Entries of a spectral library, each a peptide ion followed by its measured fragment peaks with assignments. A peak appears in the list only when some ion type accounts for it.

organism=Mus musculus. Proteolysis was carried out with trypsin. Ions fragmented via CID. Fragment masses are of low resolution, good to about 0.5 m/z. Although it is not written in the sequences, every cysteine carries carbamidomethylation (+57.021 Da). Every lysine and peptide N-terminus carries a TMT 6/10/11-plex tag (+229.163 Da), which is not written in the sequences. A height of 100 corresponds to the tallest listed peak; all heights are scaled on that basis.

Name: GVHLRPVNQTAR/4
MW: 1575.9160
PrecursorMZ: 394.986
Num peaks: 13
175.1 8 y1
246.1 9 y2
262.2 16 b3^2
347.2 17 y3
368.4 65 b8^3
386.4 100 b2
387.4 2 b2 13C
390.6 71 prec-H2O^4
411.0 13 b9^3
494.8 12 b7^2
527.9 30 y9^2
551.9 28 b8^2
615.7 10 b9^2
Reliability: 99%